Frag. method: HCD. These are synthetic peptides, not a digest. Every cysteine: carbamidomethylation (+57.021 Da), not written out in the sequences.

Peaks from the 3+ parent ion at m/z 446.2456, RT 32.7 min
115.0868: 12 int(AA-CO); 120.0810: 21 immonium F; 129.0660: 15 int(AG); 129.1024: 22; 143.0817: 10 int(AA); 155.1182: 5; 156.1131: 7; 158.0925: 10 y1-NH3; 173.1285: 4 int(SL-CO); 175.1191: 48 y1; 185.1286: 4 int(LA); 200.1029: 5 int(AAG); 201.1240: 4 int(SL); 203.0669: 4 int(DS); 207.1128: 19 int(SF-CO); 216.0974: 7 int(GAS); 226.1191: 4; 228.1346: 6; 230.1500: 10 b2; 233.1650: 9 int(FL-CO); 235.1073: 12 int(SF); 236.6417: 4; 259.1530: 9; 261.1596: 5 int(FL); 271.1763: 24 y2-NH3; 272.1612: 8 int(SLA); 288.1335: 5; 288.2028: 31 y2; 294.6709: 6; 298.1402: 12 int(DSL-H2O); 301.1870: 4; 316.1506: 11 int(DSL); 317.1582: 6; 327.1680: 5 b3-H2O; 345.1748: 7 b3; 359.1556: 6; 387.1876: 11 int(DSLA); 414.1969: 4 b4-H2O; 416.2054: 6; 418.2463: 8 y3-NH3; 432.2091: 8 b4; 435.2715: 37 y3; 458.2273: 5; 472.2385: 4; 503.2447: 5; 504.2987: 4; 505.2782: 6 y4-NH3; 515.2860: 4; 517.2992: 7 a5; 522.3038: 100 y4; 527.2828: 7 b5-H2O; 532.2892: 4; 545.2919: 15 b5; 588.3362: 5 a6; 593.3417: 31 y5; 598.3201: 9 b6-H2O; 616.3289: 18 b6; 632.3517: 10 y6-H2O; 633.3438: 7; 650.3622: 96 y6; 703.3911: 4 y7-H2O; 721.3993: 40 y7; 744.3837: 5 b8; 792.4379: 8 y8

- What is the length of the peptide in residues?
  The peptide has 13 residues.

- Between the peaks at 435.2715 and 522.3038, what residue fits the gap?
  With a residue mass of 87.0320, serine (S) matches the gap of 87.0323.

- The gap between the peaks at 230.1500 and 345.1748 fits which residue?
  The gap is 115.0248, which matches aspartate (D), residue mass 115.0269.

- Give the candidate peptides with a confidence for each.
  TKDSLAAGASFLR, probability 98%